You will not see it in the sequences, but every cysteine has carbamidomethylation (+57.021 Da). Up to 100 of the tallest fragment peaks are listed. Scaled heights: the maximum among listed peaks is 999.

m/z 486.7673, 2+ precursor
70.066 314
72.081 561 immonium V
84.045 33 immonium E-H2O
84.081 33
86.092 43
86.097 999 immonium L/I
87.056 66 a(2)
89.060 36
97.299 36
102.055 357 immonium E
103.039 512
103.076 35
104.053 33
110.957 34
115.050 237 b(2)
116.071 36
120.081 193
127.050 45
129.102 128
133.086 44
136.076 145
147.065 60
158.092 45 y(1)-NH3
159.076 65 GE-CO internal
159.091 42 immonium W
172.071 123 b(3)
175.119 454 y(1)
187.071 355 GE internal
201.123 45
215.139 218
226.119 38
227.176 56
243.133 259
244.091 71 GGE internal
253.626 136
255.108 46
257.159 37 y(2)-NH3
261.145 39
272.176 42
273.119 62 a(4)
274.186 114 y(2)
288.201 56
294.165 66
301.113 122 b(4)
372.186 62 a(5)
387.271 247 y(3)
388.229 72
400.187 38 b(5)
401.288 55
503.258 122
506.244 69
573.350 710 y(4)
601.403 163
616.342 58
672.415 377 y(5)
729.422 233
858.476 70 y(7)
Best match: GGGEVWLVR
Chance of being right: 99%
Monoisotopic mass: 971.5189 Da; Intensity explained: 60%; Cleavages seen: 7 of 8; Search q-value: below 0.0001; Residues the ladder does not order: none

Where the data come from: The analysed material came from Caulobacter vibrioides. Sample conditions: strain: NA1000 derivative; material: cells; extract: anti-FLAG co-immunoprecipitation after formaldehyde crosslinking. Digestion was done with trypsin. Instrument used: Q Exactive Plus. Fragmentation used: HCD.